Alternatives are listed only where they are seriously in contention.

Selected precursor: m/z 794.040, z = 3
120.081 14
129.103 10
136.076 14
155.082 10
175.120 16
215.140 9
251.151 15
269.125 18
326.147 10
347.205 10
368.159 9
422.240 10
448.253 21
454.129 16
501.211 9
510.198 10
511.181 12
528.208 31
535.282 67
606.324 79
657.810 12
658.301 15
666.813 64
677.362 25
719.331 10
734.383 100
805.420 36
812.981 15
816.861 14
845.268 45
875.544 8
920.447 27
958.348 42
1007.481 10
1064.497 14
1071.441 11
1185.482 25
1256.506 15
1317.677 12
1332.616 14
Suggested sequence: [Acetyl]-KIGC[Carbamidomethyl]FALSEPGNGSDAGAASTTAR (confidence 90%)
PTMs: acetylation on the N-terminus and carbamidomethylation on C4; Formula: C98H158N30O37S; Monoisotopic mass: 2379.1125 Da; Intensity explained: 66%; Bond coverage: 12 of 23; Protein: Short-chain specific acyl-CoA dehydrogenase, mitochondrial (ACADS, P16219); Taxon: Homo sapiens
Fragment matches: y1 at 175.120; y3 at 347.205; y4 at 448.253; y5 at 535.282; y6 at 606.324; y7 at 677.362; y8 at 734.383; y9 at 805.420; y10 at 920.447; y11 at 1007.481; y12 at 1064.497; y15 at 1332.616; y15^2 at 666.813; y15-H2O^2 at 657.810; y15-NH3^2 at 658.301; internal-PG at 155.082; internal-PGN at 269.125; internal-PGNG at 326.147; internal-PGNGSD at 528.208; immonium F at 120.081

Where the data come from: The sample material stems from Homo sapiens. The spectra were recorded with HCD fragmentation.